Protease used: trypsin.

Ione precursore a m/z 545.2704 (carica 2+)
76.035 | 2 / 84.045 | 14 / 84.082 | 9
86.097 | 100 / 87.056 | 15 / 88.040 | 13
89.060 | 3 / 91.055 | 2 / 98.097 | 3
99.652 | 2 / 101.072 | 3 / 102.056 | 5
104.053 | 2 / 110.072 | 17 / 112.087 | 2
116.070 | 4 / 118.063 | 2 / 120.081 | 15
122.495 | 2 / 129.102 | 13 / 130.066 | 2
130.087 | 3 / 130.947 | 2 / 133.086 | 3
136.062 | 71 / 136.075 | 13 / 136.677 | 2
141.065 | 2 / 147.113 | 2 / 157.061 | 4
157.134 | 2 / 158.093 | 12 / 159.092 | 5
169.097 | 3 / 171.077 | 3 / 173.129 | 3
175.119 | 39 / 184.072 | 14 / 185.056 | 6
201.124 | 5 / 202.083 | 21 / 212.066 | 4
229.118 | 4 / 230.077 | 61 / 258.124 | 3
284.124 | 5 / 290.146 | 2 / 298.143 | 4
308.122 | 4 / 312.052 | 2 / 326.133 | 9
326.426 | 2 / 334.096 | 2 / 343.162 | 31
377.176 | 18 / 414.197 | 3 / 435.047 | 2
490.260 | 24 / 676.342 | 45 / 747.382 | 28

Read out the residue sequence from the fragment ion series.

The precursor, m/z 545.2704 with charge state 2+, has neutral mass 1088.526 Da.

y series from the C-terminal end, starting value H2O + H+ (19.018):
y1 175.119: +156.101 = R
y2 290.146: +115.027 = D
y3 377.176: +87.030 = S
y4 490.260: +113.084 = L/I
y5 676.342: +186.082 = W
y6 747.382: +71.040 = A
The last y ion falls 342.15 short of MH+, which corresponds to an unresolved gap

In the b series, reading runs from the N-terminus and begins at a proton (1.007):
b2 230.077: +229.070 = tentatively D + N, order unknown
b3 343.162: +113.085 = L/I
b4 414.197: +71.035 = A

Partial sequence: [gap 229.070]LAWLSDR. L is written for L/I.

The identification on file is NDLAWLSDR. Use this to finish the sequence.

229.070 = ND (calculated 229.070)
Its calculated mass is 1088.525 Da, and the precursor gives 1088.526.

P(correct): 0.99
What each peak is: 86.097: Imm-L/I | 230.077: b2 | 676.342: y5 | 175.119: y1 | 343.162: b3 | 747.382: y6 | 490.260: y4 | 202.083: a2 | 377.176: y3 | 87.056: a1 | 88.040: Imm-D | 158.093: y1-NH3 | 326.133: b3-NH3 | 201.124: internal LS | 159.092: Imm-W | 212.066: b2-H2O | 229.118: internal DL | 173.129: internal LS-CO | 258.124: internal AW | 414.197: b4 | 290.146: y2 | 112.087: Imm-R-NH3